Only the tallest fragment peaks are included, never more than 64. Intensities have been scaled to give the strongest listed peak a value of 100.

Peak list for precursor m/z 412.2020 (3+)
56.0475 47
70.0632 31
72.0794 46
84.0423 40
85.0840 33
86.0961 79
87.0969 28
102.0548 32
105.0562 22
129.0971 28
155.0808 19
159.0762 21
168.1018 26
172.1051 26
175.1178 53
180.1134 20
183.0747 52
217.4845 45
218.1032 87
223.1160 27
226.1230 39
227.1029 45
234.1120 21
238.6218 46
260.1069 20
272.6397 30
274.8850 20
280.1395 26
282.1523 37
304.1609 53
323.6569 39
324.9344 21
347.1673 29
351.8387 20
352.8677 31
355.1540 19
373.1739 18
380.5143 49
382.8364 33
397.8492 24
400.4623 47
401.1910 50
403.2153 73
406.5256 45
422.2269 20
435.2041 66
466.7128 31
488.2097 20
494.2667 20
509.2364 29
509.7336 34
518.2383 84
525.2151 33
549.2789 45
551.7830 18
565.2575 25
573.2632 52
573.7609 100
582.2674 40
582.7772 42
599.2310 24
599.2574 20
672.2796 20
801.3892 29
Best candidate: AQDKEDLMER (probable)
PTMs: none
Formula: C49H83N15O20S
Matched intensity: 29%
Bond coverage: 5 of 9
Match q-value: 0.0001
Protein match: Nodulation protein (cysH, I3R3J2)
Protein positions: 307-316
Assignments: y3++ (218.1032), y8++ (518.2383), Imm-L/I (86.0961), y3 (435.2041), y2 (304.1609), y1 (175.1178), b2-NH3 (183.0747), y9-H2O++ (573.2632), y9++ (582.2674), y8-H2O++ isotope (509.7336), Imm-E (102.0548), y8-H2O++ (509.2364), a2 (172.1051)

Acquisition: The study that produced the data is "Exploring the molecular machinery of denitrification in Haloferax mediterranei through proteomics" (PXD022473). The sample under study is from Haloferax mediterranei ATCC 33500. Sample details: strain: R-4 (ATCC 33500); material: membrane fraction (detergent micelles); genotype: wild type; treatment: anaerobic with 50 mM nitrate (denitrifying); time: 6 days anaerobic incubation; medium: 20% salt water with 0.5% yeast extract; extract: Triton X-100 solubilised membrane proteins; method: reversed-phase peptide LC, positive ESI QTOF, Auto MS/MS. Digestion protease: trypsin. Fragmented using CID.